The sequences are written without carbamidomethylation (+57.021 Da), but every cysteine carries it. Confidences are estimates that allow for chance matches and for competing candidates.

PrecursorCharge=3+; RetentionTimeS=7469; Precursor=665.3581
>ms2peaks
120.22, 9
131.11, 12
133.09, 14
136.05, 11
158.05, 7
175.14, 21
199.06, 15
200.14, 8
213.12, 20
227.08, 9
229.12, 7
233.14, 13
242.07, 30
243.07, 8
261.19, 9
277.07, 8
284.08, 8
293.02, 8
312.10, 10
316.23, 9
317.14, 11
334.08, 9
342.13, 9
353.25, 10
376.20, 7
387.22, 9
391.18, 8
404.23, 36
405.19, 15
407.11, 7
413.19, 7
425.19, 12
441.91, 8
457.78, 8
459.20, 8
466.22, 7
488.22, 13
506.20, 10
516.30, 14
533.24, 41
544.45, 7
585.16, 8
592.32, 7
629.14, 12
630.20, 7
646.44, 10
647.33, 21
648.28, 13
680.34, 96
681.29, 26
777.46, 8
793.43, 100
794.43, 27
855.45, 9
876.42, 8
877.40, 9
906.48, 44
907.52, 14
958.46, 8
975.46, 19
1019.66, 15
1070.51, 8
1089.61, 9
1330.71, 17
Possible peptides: {"LQYTSAPDVLILFESAAR": "99%"}
Formula: C91H144N22O28
Error: +0.2 ppm
Share of listed intensity explained: 64%
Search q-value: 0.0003
Protein match: Plastid lipid-associated protein/fibrillin conserved domain-containing protein (LOC101264541, A0A3Q7HS54)
Stretches of unproven order: L1-Q2, Y3-T4, S5-A6, P7-D8
Marked peaks: 136.05: Imm-Y | 158.05: y(1)-17 | 175.14: y(1) | 229.12: y(2)-17 | 242.07: b(2) | 317.14: y(3) | 387.22: b(3)-18 or y(4)-17 | 404.23: y(4) | 488.22: b(4)-18 or b(9)^2 | 506.20: b(4) | 516.30: y(5)-17 | 533.24: y(5) | 592.32: b(11)-18^2 | 647.33: b(6)-17 | 680.34: y(6) | 681.29: y(6) 13C | 793.43: y(7) | 794.43: y(7) 13C | 876.42: b(8) | 877.40: y(16)^2 | 906.48: y(8) | 907.52: y(8) 13C | 958.46: b(9)-17 | 975.46: b(9) | 1019.66: y(9) | 1070.51: b(10)-18 | 1330.71: y(12)

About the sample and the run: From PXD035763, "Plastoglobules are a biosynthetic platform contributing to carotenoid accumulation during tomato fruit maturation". Taxon: Solanum lycopersicum. Plastoglobules were isolated from chloroplasts of mature green tomato fruit and chromoplasts of ripe red fruit. Their proteomes were compared to test whether chromoplast plastoglobules act as a carotenoid biosynthesis platform. Two independent biological replicates were analysed per plastid type. Plastoglobules isolated by sucrose gradient flotation, acetone precipitated, miST digestion with LysC/trypsin, SCX cleanup, nanoLC-MS/MS on Orbitrap Exploris 480. Recorded for this sample: strain: Micro-Tom; material: fruit plastoglobules. Cleavage enzyme: trypsin. Instrument of acquisition: Orbitrap Exploris 480. Fragment m/z values are accurate only to about 0.5.